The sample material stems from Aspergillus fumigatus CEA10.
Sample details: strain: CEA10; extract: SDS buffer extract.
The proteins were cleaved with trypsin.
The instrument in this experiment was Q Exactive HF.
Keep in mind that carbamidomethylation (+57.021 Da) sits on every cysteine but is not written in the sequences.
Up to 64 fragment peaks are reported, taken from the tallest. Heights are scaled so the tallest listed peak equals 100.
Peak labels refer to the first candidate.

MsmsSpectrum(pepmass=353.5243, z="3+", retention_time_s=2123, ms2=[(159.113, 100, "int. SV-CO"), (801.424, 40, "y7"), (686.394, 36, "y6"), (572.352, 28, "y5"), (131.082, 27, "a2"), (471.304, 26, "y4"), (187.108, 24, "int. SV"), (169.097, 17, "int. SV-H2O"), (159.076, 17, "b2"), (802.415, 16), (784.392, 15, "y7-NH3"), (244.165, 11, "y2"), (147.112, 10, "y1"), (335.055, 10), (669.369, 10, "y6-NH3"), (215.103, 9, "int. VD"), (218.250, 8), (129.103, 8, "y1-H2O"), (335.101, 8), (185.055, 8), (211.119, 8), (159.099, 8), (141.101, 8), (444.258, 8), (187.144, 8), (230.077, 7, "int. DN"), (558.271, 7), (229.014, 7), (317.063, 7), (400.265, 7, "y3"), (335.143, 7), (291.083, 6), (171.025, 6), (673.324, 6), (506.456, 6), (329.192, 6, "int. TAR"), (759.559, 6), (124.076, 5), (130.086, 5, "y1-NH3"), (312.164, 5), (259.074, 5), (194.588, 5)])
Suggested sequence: ASVDNTARPK - 99%
Modified residues: none | Precursor error: -0.5 ppm | Intensity explained: 71% | Cleavages seen: 8 of 9 | Species: Aspergillus fumigatus | Residues whose order the peaks leave open: A1-S2